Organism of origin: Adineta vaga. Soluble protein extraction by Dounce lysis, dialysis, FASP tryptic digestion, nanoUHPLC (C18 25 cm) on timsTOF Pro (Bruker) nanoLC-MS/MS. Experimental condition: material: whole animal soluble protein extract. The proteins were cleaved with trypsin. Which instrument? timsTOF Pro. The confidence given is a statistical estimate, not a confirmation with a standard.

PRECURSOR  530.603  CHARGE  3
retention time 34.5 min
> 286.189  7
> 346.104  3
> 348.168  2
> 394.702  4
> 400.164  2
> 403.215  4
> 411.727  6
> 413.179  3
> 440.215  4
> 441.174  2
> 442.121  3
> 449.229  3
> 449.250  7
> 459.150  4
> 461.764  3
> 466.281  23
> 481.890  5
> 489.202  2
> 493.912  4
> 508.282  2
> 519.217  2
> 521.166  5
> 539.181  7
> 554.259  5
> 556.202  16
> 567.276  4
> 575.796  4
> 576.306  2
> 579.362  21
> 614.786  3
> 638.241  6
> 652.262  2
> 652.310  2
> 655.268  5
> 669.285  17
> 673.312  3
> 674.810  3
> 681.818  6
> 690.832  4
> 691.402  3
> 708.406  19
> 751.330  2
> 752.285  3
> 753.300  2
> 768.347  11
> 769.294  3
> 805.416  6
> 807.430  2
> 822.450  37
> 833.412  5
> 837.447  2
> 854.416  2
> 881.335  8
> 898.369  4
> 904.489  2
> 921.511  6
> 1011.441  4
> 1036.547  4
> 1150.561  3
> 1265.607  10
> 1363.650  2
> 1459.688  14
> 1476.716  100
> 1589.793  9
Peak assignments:
466.28 y3 +YKR
579.36 y4 +I
708.41 y5 +E
822.45 y6 +N
411.73 y6++
921.51 y7 +V
1036.55 y8 +D
575.80 y9++ +N
1265.61 y10 +D
1476.72 y12 +PN
440.22 b4
554.26 b5 +N
669.29 b6 +D
768.35 b7 +V
1011.44 b9 +NE
286.19 y2-NH3
449.25 y3-NH3
805.42 y6-NH3
403.22 y6-NH3++
904.49 y7-NH3
681.82 y11-NH3++
1459.69 y12-NH3
652.26 b6-NH3
751.33 b7-NH3
1589.79 parent
441.17 int(PNDN)
459.15 int(NDND)
556.20 int(PNDND)
655.27 int(PNDNDV)
What it could be:
* LPNDNDVNEIYKR (0.99)
Modifications: none
Elemental formula: C68H108N20O24
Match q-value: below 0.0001
Measured neutral mass: 1588.787 Da
Residues whose order the peaks leave open: P2-N3, Y11-R13